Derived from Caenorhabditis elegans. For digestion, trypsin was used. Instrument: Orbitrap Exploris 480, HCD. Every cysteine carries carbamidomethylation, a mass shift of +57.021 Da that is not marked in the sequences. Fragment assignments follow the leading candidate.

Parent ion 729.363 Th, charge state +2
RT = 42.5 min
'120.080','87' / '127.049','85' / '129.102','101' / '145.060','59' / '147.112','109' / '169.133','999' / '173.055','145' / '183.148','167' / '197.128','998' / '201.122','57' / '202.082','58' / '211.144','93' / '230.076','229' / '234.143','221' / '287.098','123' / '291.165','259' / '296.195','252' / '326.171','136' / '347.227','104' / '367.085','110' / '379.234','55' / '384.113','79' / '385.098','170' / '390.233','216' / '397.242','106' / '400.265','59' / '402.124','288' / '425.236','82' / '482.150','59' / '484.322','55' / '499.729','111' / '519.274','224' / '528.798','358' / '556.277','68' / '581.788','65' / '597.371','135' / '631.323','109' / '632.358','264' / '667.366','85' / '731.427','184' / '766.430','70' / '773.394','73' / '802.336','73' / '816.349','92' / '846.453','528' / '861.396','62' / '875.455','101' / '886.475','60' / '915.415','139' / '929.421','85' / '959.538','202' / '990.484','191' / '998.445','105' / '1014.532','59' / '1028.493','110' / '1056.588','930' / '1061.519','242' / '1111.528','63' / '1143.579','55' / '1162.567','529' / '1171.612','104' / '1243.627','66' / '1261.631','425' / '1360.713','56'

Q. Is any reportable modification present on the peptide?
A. The answer is no.

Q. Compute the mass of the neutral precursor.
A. 1456.711 Da [(m/z − 1.00728) × 2].

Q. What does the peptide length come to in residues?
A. Number of residues: 14.

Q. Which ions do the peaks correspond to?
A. 1056.588: y10 | 846.453: y8 | 528.798: y10++ | 402.124: b4 | 632.358: y6 | 291.165: y3 | 519.274: y5 | 234.143: y2 | 390.233: y4 | 959.538: y9 | 731.427: y7 | 385.098: b4-NH3 | 173.055: b2 | 326.171: internal-DPI | 287.098: b3 | 147.112: y1 | 1171.612: y11 | 129.102: y1-H2O | 667.366: internal-PIDVIE | 425.236: internal-PIDV | 384.113: b4-H2O | 145.060: a2 | 482.150: b5-NH3

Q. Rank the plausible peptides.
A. GDNDPIDVIEVGSK
Estimated confidence: firm

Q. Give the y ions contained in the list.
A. y1, y2, y3, y4, y5, y6, y7, y8, y9, y10 and y11.